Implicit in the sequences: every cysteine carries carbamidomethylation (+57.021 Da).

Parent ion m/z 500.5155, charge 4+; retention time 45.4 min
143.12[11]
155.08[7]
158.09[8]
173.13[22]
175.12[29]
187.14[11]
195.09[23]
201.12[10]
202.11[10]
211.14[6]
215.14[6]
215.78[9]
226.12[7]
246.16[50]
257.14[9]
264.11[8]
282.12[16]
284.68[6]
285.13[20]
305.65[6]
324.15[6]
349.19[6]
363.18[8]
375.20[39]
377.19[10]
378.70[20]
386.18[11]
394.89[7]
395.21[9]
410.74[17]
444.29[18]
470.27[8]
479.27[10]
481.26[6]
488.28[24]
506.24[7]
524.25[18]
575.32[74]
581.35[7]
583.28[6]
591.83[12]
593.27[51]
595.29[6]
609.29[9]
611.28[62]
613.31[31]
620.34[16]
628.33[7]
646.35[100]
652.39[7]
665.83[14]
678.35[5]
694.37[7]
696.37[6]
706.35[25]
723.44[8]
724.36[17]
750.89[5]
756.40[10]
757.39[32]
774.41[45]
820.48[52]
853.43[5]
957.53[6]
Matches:
1. HFTINFGPQHPAAHGVLR, 0.99
Formula: C92H135N29O22
Intensity explained: 26%
Bonds covered: 12 of 17
Source protein: NADH dehydrogenase subunit 7 (nad7, E6ZEU1)
Residues: 14-31
Observed mass: 1998.033 Da
Assigned peaks:
- 158.09: y1-NH3
- 175.12: y1
- 257.14: a2
- 285.13: b2
- 363.18: internal PQH
- 377.19: internal HPAA
- 386.18: b3
- 394.89: y11³⁺
- 410.74: y8²⁺
- 444.29: y4
- 479.27: y9²⁺
- 481.26: b4-H2O
- 581.35: y5
- 591.83: y11²⁺
- 613.31: b5
- 620.34: y12²⁺
- 652.39: y6
- 750.89: y14²⁺
- 820.48: y8
- 957.53: y9
Likely co-fragmented peptide: GHSLESIQASIEAR (3+, m/z 499.93): b2 195.09, y2 246.16, b3 282.12, y3 375.20, b4 395.21, y4 488.28, b5 524.25, y5 575.32, b6 611.28, y6 646.35, y7 774.41

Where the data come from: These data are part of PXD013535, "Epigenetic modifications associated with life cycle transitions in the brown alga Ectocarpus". The sample was taken from Ectocarpus siliculosus. Sample details: strain: Ec32; material: histones from isolated nuclei; extract: acid-extracted histones, SDS-PAGE gel band, protease digest. Enzyme used for proteolysis: trypsin. Precursors were fragmented using HCD; instrument: Q Exactive HF-X.